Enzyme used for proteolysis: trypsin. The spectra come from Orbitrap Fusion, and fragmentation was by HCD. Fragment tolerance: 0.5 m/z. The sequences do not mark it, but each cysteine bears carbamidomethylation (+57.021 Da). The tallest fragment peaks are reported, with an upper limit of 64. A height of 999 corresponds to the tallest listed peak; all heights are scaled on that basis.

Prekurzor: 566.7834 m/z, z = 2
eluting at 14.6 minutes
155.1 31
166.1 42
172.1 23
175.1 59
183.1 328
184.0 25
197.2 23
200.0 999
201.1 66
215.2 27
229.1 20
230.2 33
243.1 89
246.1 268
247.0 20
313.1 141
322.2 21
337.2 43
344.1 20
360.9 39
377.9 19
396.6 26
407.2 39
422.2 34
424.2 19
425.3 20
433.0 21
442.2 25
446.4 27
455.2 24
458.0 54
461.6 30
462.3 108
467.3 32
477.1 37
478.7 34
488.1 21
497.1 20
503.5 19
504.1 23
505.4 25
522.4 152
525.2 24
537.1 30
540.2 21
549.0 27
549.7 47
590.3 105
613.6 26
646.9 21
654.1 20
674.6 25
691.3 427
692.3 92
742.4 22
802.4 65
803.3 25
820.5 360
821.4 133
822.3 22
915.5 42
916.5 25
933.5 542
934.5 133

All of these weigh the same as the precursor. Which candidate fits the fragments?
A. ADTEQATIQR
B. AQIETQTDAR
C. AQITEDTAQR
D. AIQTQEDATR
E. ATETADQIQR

Result: B, AQIETQTDAR. Matched fragment ions of the b and y series: 1 for A, 12 for B, 7 for C, 4 for D and 1 for E.

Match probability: 99%
What each peak is: 172.1 a2 | 175.1 y1 | 183.1 b2-NH3 | 200.0 b2 | 229.1 y2-NH3 | 246.1 y2 | 313.1 b3 | 344.1 y3-NH3 | 424.2 b4-H2O | 425.3 b4-NH3 | 442.2 b4 | 462.3 y4 | 522.4 y9-H2O++ | 525.2 b5-H2O | 590.3 y5 | 691.3 y6 | 692.3 y6 isotope | 802.4 y7-H2O | 820.5 y7 | 821.4 y7 isotope | 915.5 y8-H2O | 933.5 y8 | 934.5 y8 isotope